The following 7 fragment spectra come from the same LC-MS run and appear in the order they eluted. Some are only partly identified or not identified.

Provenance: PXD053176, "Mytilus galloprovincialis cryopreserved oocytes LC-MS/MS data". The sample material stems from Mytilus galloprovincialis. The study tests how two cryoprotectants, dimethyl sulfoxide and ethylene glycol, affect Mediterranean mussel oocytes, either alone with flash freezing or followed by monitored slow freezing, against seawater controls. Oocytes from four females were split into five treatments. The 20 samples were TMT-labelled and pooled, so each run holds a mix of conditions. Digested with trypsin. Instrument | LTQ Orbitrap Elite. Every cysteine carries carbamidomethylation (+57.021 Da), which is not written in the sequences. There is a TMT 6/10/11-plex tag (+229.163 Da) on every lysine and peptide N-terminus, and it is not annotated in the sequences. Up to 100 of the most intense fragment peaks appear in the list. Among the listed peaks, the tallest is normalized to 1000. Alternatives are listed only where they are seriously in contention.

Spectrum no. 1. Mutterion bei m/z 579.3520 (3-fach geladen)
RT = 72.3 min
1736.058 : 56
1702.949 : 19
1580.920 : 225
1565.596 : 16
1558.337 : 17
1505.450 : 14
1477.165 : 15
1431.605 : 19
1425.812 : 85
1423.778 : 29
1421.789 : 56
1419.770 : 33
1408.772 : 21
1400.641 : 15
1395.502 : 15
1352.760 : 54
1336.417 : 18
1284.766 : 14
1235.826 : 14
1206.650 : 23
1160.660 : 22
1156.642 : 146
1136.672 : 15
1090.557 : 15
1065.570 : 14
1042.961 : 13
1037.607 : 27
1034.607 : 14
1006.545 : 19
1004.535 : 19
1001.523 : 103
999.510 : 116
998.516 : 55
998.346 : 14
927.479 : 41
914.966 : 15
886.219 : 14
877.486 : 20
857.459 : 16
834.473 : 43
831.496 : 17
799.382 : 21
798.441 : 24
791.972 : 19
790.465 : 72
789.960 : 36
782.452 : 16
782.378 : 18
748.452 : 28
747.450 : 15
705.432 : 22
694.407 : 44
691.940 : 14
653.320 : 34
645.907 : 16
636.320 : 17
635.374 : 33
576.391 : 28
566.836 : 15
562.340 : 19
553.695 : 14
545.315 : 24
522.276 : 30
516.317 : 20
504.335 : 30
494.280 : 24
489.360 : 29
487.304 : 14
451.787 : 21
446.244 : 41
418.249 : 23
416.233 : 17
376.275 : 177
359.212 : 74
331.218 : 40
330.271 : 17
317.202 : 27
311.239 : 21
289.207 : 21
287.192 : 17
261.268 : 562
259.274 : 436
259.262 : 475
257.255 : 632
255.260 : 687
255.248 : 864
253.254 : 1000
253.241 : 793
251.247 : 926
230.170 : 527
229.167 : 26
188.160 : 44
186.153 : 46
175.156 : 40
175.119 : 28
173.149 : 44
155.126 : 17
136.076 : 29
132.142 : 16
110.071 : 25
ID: SEVKEESIK
Match probability: 0.90
Elemental formula: C68[13C]12H137N14[15N]3O24
Mass error: +0.3 ppm
Bond coverage: 8 of 8
Protein: ADF-H domain-containing protein (MGAL_10B004338, A0A8B6CBH0)
Precursor neutral mass: 1735.034 Da
Peak assignments:
y1: 376.275
y2: 489.360
y3: 576.391
y4: 705.432
y5: 834.473
y7++: 645.907
b1: 317.202
b2: 446.244
b3: 545.315
b4++: 451.787
b5++: 516.317
b6: 1160.660
a1: 289.207
a2: 418.249
whole tag: 230.170

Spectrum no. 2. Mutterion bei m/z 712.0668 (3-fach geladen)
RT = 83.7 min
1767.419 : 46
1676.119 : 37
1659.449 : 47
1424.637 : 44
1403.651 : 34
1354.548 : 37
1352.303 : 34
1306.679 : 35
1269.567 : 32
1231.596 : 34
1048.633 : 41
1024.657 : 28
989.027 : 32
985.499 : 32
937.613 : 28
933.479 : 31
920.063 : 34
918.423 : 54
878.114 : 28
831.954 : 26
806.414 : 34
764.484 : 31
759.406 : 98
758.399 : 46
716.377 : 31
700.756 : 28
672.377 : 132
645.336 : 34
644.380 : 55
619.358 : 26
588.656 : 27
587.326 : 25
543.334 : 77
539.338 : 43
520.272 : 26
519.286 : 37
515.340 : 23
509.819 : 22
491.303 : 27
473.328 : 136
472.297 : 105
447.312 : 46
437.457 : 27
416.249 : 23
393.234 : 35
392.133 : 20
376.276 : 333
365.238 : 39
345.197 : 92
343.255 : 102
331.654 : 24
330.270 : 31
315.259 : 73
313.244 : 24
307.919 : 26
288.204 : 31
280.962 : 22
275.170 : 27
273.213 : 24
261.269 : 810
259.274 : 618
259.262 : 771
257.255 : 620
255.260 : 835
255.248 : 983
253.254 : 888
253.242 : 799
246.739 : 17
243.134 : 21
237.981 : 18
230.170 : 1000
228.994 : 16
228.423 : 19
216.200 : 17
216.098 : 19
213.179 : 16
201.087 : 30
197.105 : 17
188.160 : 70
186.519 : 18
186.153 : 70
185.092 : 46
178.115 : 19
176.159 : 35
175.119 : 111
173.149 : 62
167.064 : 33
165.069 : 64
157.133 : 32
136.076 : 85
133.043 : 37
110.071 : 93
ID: LEAESPETEAKDK
Match probability: 0.90
Elemental formula: C84[13C]12H159N18[15N]3O32
Mass error: +0.6 ppm
Bond coverage: 9 of 12
Precursor neutral mass: 2133.179 Da
Peak assignments:
y1: 376.276
y2: 491.303
y5: 1048.633
y11++: 831.954
b1: 343.255
b2: 472.297
b3: 543.334
b4: 672.377
b5: 759.406
b7: 985.499
a1: 315.259
a3: 515.340
a4: 644.380
whole tag: 230.170

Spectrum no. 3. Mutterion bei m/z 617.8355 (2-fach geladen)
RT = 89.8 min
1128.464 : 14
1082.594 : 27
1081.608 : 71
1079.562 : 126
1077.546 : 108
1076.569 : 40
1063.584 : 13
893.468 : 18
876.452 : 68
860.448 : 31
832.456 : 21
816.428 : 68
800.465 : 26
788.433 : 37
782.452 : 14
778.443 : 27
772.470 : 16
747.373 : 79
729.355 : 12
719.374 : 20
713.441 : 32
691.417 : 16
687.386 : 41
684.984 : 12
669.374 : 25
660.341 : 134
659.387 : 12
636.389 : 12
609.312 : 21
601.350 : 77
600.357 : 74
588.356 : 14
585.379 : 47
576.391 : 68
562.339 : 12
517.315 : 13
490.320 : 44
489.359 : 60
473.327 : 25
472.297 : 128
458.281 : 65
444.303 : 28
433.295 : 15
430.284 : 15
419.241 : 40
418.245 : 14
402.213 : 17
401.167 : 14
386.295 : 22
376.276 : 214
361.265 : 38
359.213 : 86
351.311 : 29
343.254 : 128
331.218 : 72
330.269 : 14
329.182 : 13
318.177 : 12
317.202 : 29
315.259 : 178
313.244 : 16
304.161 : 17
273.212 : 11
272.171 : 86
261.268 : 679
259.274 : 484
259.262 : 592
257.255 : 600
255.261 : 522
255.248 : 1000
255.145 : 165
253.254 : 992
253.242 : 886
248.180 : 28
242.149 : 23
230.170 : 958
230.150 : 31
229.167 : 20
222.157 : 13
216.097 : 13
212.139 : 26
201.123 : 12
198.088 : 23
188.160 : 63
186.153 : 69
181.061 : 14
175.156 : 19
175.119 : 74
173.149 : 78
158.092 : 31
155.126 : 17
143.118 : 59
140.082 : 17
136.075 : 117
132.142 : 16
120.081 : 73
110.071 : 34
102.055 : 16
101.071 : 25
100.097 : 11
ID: ELQSEFPR
Match probability: 0.90
Elemental formula: C52[13C]4H88N13[15N]O17
Mass error: +0.7 ppm
Bond coverage: 7 of 7
Protein: Malonyl-CoA decarboxylase (MGAL_10B015072, A0A8B6FVY9)
Precursor neutral mass: 1233.656 Da
Peak assignments:
y1: 175.119
y2: 272.171
y3: 419.241
y7: 876.452
b1: 359.213
b2: 472.297
b3: 600.357
b4: 687.386
b5: 816.428
y1-NH3: 158.092
y2-NH3: 255.145
y3-NH3: 402.213
b4-H2O: 669.374
a1: 331.218
a2: 444.303
a4: 659.387
a5: 788.433
imm. Q: 101.071
imm. E: 102.055
imm. F: 120.081
whole tag: 230.170

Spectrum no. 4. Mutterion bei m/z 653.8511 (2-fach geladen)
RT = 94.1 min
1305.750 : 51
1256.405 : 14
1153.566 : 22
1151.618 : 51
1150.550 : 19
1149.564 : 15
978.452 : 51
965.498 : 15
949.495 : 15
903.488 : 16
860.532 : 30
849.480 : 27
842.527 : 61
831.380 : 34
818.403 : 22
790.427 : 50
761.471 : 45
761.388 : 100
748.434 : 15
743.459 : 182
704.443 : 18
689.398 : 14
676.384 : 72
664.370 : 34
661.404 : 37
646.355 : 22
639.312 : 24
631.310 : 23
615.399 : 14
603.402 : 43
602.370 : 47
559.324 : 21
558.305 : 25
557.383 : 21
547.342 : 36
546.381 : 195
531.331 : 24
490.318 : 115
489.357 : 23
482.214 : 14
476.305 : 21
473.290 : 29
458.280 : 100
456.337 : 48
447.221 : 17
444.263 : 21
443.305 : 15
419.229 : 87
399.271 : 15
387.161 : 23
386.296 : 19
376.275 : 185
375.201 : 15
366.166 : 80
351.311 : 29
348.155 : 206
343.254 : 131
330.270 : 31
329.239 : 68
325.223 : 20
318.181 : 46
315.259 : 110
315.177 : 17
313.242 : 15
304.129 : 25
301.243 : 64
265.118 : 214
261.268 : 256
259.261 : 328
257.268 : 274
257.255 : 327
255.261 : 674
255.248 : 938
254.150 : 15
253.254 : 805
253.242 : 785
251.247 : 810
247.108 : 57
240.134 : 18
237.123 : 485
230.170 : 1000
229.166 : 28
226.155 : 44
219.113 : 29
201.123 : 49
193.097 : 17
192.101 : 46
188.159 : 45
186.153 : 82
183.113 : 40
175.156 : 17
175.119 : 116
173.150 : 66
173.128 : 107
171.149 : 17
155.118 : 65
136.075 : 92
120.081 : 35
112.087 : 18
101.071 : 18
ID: VFAENLNDR
Match probability: 0.90
Elemental formula: C54[13C]4H92N15[15N]O18
Mass error: -0.3 ppm
Bond coverage: 6 of 8
Protein: p24 family protein gamma-3 (MGAL_10B030696, A0A8B6HII2)
Precursor neutral mass: 1305.688 Da
Peak assignments:
y1: 175.119
y5: 631.310
y7: 831.380
y8: 978.452
b1: 329.239
b2: 476.305
b3: 547.342
b4: 676.384
b5: 790.427
y3-NH3: 387.161
a1: 301.243
imm. R-NH3: 112.087
imm. F: 120.081
whole tag: 230.170

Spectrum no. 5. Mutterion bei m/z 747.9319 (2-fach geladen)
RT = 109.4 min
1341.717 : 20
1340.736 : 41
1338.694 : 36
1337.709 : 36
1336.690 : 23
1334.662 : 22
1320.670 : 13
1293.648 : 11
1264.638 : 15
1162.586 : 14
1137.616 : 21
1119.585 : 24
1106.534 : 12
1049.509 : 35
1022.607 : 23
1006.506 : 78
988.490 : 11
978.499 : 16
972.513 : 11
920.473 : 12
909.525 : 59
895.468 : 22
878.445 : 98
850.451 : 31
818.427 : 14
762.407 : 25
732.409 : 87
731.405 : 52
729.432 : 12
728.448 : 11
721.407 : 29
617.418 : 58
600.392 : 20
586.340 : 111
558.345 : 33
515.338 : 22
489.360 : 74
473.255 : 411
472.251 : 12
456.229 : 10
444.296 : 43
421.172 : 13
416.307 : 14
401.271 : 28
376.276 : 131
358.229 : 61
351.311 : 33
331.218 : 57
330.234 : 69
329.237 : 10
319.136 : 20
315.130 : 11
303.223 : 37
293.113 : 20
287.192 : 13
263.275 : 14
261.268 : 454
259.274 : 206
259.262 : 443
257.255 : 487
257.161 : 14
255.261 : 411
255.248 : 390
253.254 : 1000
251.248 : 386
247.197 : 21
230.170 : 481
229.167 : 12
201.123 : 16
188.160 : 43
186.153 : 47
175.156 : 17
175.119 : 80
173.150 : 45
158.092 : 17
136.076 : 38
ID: QDIYEQLK
Match probability: 0.99
Elemental formula: C62[13C]8H113N13[15N]2O20
Mass error: -0.2 ppm
Bond coverage: 6 of 7
Protein: 26S proteasome regulatory subunit N2 (MGAL_10B036886, A0A8B6FQD5)
Precursor neutral mass: 1493.849 Da
Peak assignments:
y1: 376.276
y2: 489.360
y3: 617.418
y5: 909.525
y6: 1022.607
b1: 358.229
b2: 473.255
b3: 586.340
b5: 878.445
b6: 1006.506
b7: 1119.585
y3-NH3: 600.392
y4-H2O: 728.448
y4-NH3: 729.432
b2-NH3: 456.229
b6-H2O: 988.490
a1: 330.234
a3: 558.345
a5: 850.451
internal YEQ: 421.172
imm. Y: 136.076
whole tag: 230.170

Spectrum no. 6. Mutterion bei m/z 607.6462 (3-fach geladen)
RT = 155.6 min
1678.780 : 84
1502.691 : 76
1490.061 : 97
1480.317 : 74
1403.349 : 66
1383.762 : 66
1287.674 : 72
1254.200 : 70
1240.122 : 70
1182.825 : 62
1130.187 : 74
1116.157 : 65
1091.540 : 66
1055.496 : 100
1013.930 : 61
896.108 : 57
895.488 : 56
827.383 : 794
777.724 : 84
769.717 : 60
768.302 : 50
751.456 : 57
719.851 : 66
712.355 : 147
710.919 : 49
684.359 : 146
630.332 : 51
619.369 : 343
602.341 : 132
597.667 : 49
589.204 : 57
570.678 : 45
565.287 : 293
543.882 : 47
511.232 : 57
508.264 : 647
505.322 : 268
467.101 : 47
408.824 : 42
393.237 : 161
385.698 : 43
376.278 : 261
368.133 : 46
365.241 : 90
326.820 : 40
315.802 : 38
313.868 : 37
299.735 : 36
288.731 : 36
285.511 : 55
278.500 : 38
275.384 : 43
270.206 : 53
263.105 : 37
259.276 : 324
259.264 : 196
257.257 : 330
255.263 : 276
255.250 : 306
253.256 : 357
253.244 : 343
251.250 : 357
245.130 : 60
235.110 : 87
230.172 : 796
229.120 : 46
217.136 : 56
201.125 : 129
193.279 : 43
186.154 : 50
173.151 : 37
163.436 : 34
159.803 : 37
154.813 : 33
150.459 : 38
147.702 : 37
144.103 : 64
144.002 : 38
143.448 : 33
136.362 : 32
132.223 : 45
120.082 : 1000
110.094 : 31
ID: no peptide assigned
Precursor neutral mass: 1819.917 Da

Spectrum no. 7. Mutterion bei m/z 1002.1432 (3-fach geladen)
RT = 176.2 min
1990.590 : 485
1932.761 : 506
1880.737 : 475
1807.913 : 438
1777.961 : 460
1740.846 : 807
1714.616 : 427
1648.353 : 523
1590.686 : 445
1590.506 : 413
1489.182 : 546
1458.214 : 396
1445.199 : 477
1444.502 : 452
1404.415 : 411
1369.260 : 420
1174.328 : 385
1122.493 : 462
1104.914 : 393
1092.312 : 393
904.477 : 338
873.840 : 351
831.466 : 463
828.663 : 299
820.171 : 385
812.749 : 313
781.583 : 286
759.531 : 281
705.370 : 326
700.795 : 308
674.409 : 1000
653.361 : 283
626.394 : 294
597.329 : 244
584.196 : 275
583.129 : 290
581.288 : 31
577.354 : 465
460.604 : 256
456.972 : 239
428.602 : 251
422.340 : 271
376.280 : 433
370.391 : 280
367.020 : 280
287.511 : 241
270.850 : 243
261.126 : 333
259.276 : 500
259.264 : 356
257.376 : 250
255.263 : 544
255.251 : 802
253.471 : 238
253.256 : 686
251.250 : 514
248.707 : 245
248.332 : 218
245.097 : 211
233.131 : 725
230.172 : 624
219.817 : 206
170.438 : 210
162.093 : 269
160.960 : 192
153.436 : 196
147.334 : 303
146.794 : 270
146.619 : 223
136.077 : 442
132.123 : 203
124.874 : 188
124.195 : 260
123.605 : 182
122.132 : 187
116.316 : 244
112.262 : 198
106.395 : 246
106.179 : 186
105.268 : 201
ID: unassigned
Precursor neutral mass: 3003.408 Da